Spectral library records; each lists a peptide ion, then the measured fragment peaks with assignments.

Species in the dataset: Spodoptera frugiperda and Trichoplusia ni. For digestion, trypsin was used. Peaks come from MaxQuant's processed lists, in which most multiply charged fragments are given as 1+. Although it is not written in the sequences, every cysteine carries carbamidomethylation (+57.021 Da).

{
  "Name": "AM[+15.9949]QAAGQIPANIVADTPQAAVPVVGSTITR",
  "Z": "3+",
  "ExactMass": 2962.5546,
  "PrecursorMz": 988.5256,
  "data": [[115.087, 3], [120.081, 4], [129.102, 5], [136.076, 5], [138.055, 3], [147.113, 5], [169.133, 4, "internal VP-CO"], [175.119, 7, "y1"], [197.128, 6, "internal VP"], [219.080, 3, "b2"], [226.118, 16, "internal PQ"], [245.076, 3], [283.140, 12, "b3-CH4SO"], [297.156, 16, "internal PQA"], [347.138, 7, "b3"], [368.191, 12, "internal PQAA"], [368.230, 4], [378.201, 4], [396.223, 12, "internal GQIP"], [418.175, 8, "b4"], [467.258, 7, "internal PQAAV"], [489.211, 7, "b5"], [495.292, 6, "internal PANIV"], [566.328, 4, "internal PANIVA"], [634.351, 9, "y6"], [674.291, 8, "b7"], [681.358, 7], [723.380, 6, "b8-CH4SO"], [733.421, 8, "y7"], [770.350, 5, "b8-NH3"], [782.402, 6], [787.374, 22, "b8"], [929.540, 100, "y9"], [1028.610, 13, "y10"], [1099.646, 14, "y11"], [1170.681, 10, "y12"], [1182.582, 4], [1182.593, 4, "b12"], [1395.794, 28, "y14"], [1976.004, 11]]
}
Certainty: almost certain, 99%

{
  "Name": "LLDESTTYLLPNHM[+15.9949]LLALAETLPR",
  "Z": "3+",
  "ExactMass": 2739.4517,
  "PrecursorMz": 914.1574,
  "data": [[110.072, 14, "immonium H"], [120.081, 11], [136.076, 46, "immonium Y"], [159.092, 22], [175.119, 16, "y1"], [185.129, 10, "internal LA"], [199.180, 100, "a2"], [217.082, 11, "internal ES"], [227.175, 32, "b2"], [229.117, 12, "internal LD"], [245.077, 22, "internal DE"], [265.118, 15, "internal TY"], [272.171, 18, "y2"], [342.203, 27, "b3"], [358.160, 12, "internal LDE"], [408.140, 14], [458.308, 11], [486.304, 19, "y4"], [515.196, 14], [615.345, 10, "y5"], [686.385, 22, "y6"], [764.441, 16], [799.467, 20, "y7"], [870.505, 41, "y8"], [983.589, 30, "y9"], [1096.673, 28, "y10"], [1179.711, 22, "y11-CH4SO"], [1238.711, 43], [1251.195, 14], [1316.772, 18, "y12-CH4SO"], [1353.735, 12], [1380.769, 24, "y12"], [1527.865, 71, "y14-CH4SO"], [1574.840, 13, "y14-NH3"], [1591.862, 88, "y14"], [1640.947, 18, "y15-CH4SO"], [1704.952, 23, "y15"], [2300.300, 16], [2371.339, 14], [2450.315, 12]]
}
Certainty: almost certain, 99%

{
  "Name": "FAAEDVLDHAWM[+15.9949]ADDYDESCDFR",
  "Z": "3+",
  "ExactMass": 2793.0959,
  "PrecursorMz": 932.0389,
  "data": [[110.072, 11, "immonium H"], [120.081, 100, "immonium F"], [130.065, 7], [136.076, 15, "immonium Y"], [159.091, 6, "immonium W"], [175.119, 17, "y1"], [191.118, 53, "a2"], [201.087, 9, "internal AE"], [219.113, 54, "b2"], [229.117, 10, "internal LD"], [290.150, 13, "b3"], [300.155, 10], [314.171, 8], [316.114, 8, "internal AED"], [322.187, 53, "y2"], [341.218, 7], [357.177, 11], [369.123, 9], [414.198, 28], [437.214, 7, "y3"], [485.234, 12], [651.302, 7], [684.276, 19, "y5"], [752.344, 7], [780.353, 9], [813.319, 25, "y6"], [851.389, 14], [928.346, 21, "y7"], [940.411, 13], [1053.506, 8], [1069.492, 9, "b10"], [1087.482, 33], [1091.405, 19, "y8"], [1186.554, 10], [1206.422, 14], [1321.454, 9, "y10"], [1376.629, 11], [1392.497, 15, "y11"], [1475.516, 8], [1661.614, 11, "y13-CH4SO"]]
}
Certainty: almost certain, 99%

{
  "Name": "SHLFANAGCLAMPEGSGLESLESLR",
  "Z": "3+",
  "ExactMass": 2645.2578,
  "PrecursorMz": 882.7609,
  "data": [[110.071, 7, "immonium H"], [120.081, 17, "immonium F"], [129.102, 7], [130.086, 5], [133.043, 11, "immonium C(cam)"], [136.076, 17], [147.113, 7], [175.119, 16, "y1"], [179.048, 6], [183.149, 5], [199.107, 13, "internal PE-CO"], [225.098, 7, "b2"], [227.102, 14, "internal PE"], [250.086, 6], [284.124, 8, "internal PEG"], [338.182, 9, "b3"], [375.238, 7, "y3"], [405.176, 6], [485.251, 6, "b4"], [556.288, 6, "b5"], [670.326, 8, "b6"], [704.394, 17, "y6"], [741.367, 10, "b7"], [798.387, 12, "b8"], [815.418, 9, "y7-H2O"], [833.437, 15, "y7"], [867.409, 24], [884.430, 12], [958.414, 29, "b9"], [1003.542, 13, "y9"], [1071.505, 9, "b10"], [1090.571, 8, "y10"], [1098.682, 5], [1142.539, 21, "b11"], [1147.598, 28, "y11"], [1276.632, 12, "y12"], [1355.669, 10, "y13-H2O"], [1365.661, 10], [1373.689, 100, "y13"], [1505.720, 5]]
}
Certainty: almost certain, 99%

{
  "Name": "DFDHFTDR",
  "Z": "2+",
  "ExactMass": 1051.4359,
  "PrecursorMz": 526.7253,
  "data": [[110.072, 100, "immonium H"], [120.081, 63, "immonium F"], [127.087, 25], [129.102, 18], [130.065, 8], [130.086, 7], [136.076, 10], [147.113, 10], [158.092, 11, "y1-NH3"], [166.062, 7], [175.089, 22], [175.119, 84, "y1"], [217.097, 7], [225.098, 14, "internal DH-CO"], [235.107, 82, "a2"], [251.150, 15], [253.094, 28, "internal DH"], [257.139, 14, "internal HF-CO"], [263.103, 14, "b2"], [273.120, 7, "y2-NH3"], [274.187, 6], [285.134, 14, "internal HF"], [391.193, 32, "y3"], [400.160, 10, "internal FDH"], [448.253, 7], [487.193, 10, "a4"], [515.187, 7, "b4"], [538.262, 61, "y4"], [545.305, 14], [563.262, 9], [675.320, 92, "y5"], [733.366, 14], [772.334, 12, "y6-H2O"], [790.348, 38, "y6"], [848.391, 16], [919.406, 7, "y7-H2O"], [937.421, 7, "y7"], [1007.484, 6], [1052.442, 10, "prec"], [1077.520, 23]]
}
Certainty: almost certain, 99%